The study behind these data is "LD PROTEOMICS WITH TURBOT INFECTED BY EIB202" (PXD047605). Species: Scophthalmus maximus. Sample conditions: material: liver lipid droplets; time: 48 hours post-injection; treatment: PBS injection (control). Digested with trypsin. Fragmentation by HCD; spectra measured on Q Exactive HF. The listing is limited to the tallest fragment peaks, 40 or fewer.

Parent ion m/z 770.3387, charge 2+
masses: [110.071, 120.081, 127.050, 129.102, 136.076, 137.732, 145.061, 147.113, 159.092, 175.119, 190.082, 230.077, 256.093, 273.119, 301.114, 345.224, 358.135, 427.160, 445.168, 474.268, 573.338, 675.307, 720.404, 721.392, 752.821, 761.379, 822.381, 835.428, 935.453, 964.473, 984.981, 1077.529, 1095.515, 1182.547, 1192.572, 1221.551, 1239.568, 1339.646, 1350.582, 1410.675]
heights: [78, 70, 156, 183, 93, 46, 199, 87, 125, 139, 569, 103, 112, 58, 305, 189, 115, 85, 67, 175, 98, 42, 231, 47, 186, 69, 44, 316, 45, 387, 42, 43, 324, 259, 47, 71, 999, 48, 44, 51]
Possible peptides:
- [Carbamidomethyl]-DQGSMEDFVEGLR: fair, 65%
- D[Carbamidomethyl]QGSMEDFVEGLR: speculative, 5%
- another sequence or form: speculative, 30%
The fragments leave the site open.
Precursor neutral mass: 1538.663 Da
Peaks accounted for for the leading candidate: imm F 120.081, a1 145.061, y1 175.119, a2 273.119, b2 301.114, y3 345.224, b3 358.135, b4-H2O 427.160, b4 445.168, y4 474.268, y5 573.338, y12-H2O++ 675.307, y6 720.404, y7 835.428, y8 964.473, y9 1095.515, y10 1182.547, y11-H2O 1221.551, y11 1239.568